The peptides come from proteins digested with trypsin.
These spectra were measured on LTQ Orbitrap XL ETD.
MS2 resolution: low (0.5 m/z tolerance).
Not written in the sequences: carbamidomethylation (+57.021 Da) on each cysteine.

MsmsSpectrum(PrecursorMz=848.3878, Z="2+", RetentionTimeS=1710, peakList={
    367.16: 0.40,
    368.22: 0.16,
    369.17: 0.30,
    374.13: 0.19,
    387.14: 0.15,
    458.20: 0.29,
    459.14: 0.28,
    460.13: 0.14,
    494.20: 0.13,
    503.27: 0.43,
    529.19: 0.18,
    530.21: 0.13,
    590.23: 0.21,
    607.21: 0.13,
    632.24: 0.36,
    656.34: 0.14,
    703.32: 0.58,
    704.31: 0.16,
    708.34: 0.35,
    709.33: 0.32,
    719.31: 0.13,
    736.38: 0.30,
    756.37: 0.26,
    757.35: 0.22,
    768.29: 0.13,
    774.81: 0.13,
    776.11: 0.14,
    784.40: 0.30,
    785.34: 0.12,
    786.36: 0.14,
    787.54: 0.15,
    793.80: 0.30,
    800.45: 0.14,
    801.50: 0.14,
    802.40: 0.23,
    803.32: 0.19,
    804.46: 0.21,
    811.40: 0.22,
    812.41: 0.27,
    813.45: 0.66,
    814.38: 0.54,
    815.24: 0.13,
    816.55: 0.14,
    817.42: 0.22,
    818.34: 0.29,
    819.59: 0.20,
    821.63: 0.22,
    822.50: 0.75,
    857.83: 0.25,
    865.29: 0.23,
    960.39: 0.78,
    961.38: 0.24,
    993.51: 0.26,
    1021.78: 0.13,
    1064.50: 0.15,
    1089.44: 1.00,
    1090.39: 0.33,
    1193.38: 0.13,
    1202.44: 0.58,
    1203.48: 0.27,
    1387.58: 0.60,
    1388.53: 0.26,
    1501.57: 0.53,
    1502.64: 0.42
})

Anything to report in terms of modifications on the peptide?
No.

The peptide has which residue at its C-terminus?
Arginine, i.e. R.

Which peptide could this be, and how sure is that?
GHNGQLEEQAEEQAR
Probability correct: 99%

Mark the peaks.
374.13	y3 +QAR
503.27	y4 +E
632.24	y5 +E
703.32	y6 +A
960.39	y8 +EQ
1089.44	y9 +E
1202.44	y10 +L
1387.58	y12 +GQ
1501.57	y13 +N
494.20	b5
607.21	b6 +L
736.38	b7 +E
865.29	b8 +E
993.51	b9 +Q
1064.50	b10 +A
1193.38	b11 +E
590.23	b6-NH3
719.31	b7-NH3
704.31	y6 isotope
961.38	y8 isotope
1090.39	y9 isotope
1203.48	y10 isotope
1388.53	y12 isotope
1502.64	y13 isotope

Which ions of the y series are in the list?
y3, y4, y5, y6, y8, y9, y10, y12 and y13.

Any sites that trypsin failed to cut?
No missed cleavages.

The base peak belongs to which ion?
Peak m/z 1089.44 -> y9: the last 9 residues (EEQAEEQAR), charge 1+.